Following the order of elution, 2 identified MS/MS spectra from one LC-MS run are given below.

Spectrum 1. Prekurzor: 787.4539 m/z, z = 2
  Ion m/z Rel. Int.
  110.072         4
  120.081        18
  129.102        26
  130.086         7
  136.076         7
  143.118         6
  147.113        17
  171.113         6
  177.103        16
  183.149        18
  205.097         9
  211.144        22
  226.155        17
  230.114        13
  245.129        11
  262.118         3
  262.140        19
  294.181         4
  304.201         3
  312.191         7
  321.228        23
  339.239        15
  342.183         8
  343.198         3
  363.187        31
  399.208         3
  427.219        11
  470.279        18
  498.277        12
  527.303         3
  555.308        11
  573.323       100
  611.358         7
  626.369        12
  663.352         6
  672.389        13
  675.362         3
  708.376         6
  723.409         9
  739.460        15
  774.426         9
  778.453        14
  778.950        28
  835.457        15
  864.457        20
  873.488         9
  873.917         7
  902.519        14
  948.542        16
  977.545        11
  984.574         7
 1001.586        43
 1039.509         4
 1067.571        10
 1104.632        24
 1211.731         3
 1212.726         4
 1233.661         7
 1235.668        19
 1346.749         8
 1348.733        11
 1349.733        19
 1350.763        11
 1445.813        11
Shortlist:
  KPLMGVIYVPLTDK (99%)
Theoretical neutral mass: 1572.8949 Da
Labelled peaks:
ion	m/z
y1-H2O	129.102
y1-NH3	130.086
Y immonium	136.076
y1	147.113
int PL-CO	183.149
int PL	211.144
b2	226.155
y2	262.140
int PLT-H2O	294.181
int PLT	312.191
b3-H2O	321.228
b3	339.239
int PLM	342.183
y3	363.187
int PLMG	399.208
int PLTD	427.219
b4	470.279
int PLMGV	498.277
b5	527.303
y5	573.323
int PLMGVI	611.358
b6	626.369
y6	672.389
y13²⁺	723.409
b7	739.460
precursor-H2O²⁺	778.453
precursor-NH3²⁺	778.950
y7	835.457
b8	902.519
y8	948.542
b9	1001.586
y10	1104.632
b11	1211.731
b11 M+1	1212.726
y11	1235.668
y13	1445.813

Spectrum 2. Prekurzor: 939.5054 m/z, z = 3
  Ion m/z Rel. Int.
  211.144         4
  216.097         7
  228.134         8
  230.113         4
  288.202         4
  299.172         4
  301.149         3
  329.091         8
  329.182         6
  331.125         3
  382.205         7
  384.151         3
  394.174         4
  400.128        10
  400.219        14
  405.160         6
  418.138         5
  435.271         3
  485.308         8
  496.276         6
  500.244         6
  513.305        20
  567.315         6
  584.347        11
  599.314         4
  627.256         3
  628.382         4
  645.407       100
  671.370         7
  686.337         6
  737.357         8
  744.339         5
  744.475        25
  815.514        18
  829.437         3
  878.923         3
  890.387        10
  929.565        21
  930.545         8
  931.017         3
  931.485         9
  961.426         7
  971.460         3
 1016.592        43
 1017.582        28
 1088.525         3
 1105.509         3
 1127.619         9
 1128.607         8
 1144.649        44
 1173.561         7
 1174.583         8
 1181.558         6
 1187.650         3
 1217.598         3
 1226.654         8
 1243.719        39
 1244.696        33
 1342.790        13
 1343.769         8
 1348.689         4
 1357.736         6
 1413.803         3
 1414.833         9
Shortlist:
  ALTNIASGTSEQTQAVVQSNAVPLFLR selected as M+1 (90%)
Theoretical neutral mass: 2814.4876 Da
Labelled peaks:
ion	m/z
int PL	211.144
int TN	216.097
int NI	228.134
int QT	230.113
y2	288.202
int NIA	299.172
int TQA	301.149
int LTN	329.182
b4-H2O	382.205
b4	400.219
y3	435.271
a5	485.308
b5-NH3	496.276
b5	513.305
b6-NH3	567.315
b6	584.347
y5-NH3	628.382
y5	645.407
b7	671.370
y6	744.475
y7	815.514
b9	829.437
y8	929.565
y9	1016.592
y10-NH3	1127.619
y10	1144.649
b12	1173.561
y11	1243.719
y12	1342.790
y13	1413.803

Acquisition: organism=Homo sapiens. Experimental condition: run type: fraction series; strain: Hep3B; material: cells; health: hepatocellular carcinoma; method: Q Exactive, data-dependent LC-MS/MS; fraction: fraction 16. The fragmentation method was HCD.